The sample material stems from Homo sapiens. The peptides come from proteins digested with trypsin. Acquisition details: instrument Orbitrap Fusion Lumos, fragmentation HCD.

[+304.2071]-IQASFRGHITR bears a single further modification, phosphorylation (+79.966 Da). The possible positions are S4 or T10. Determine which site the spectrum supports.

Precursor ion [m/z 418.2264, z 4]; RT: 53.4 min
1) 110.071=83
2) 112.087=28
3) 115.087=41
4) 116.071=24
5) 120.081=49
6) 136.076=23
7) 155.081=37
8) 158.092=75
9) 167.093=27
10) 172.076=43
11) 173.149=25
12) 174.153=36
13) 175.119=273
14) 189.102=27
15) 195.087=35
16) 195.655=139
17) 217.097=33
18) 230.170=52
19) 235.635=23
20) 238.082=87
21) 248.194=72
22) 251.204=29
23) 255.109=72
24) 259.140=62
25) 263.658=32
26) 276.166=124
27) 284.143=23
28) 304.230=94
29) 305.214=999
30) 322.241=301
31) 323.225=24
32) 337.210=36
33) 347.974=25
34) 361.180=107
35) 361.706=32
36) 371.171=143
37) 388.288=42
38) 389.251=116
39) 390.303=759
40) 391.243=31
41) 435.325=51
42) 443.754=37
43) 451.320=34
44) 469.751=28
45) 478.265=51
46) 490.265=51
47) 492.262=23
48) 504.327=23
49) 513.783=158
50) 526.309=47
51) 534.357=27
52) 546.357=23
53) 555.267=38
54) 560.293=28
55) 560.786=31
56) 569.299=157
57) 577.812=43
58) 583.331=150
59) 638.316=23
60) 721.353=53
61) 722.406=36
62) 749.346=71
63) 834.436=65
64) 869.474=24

Looking at y2 at 276.166, y3 at 389.251 and y5 at 583.331, the match is with S4, not with T10. The modified residue is S4: [+304.2071]-IQAS[+79.9663]FRGHITR.

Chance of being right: 0.99
What each peak is: {"intact tag": 305.214, "a1": 390.303, "y1": 175.119, "y9-H3PO4++": 513.783, "y5": 583.331, "y2": 276.166, "y3": 389.251, "imm. H": 110.071, "y1-NH3": 158.092, "y2-NH3": 259.140, "y8-H3PO4++": 478.265, "imm. F": 120.081, "y4": 526.309, "y10-H3PO4++": 577.812, "y7++": 443.754, "y6-NH3": 722.406, "y6-NH3++": 361.706, "y4++": 263.658, "imm. R-NH3": 112.087, "y7-NH3": 869.474, "b2": 546.357}